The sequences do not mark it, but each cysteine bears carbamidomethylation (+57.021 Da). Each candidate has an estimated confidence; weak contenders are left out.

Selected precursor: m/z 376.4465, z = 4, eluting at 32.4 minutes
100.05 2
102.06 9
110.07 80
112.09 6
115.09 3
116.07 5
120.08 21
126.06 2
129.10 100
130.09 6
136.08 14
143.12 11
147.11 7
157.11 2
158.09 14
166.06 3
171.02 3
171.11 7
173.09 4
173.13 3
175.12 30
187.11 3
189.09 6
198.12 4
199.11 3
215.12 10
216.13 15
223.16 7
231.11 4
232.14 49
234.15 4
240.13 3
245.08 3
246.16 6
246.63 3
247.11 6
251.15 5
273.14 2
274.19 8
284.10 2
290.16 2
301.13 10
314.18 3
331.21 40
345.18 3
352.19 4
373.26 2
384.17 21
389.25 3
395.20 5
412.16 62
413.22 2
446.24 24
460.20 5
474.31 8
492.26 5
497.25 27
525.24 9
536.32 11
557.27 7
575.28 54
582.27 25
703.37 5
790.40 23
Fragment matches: 175.12 y1+ +R; 232.14 y2+ +G; 331.21 y3+ +V; 446.24 y4+ +D; 575.28 y5+ +E; 703.37 y6+ +K; 352.19 y6++; 790.40 y7+ +S; 157.11 y1-H2O+; 158.09 y1-NH3+; 215.12 y2-NH3+; 314.18 y3-NH3+; 557.27 y5-H2O+; 412.16 b3-H2O+; 525.24 b4-H2O+; 582.27 b5-H2O+; 102.06 a1+; 143.12 IG-CO internal; 171.11 IG internal; 198.12 SK-H2O internal; 216.13 SK internal; 223.16 HI-CO internal; 245.08 ED internal; 251.15 HI internal; 273.14 YH-CO internal; 301.13 YH internal; 345.18 SKE internal; 460.20 SKED internal; 110.07 imm(H); 112.09 imm(R-NH3); 136.08 imm(Y)
Leading candidate: EYHIGLSKEDVGR
Chance of being right: 0.99
Modifications: none
Precursor mass error: +2.9 ppm
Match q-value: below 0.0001
From protein: Uridine phosphorylase (udp, A0A0B7GXK4)
Stretches of unproven order: E1-L6

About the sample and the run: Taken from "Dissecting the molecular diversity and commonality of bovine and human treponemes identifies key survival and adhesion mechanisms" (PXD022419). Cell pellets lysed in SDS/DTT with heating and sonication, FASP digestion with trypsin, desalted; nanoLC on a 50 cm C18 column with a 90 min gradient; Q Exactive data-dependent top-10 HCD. The sample: material: cell pellet. For digestion, trypsin was used. Data acquired on Q Exactive.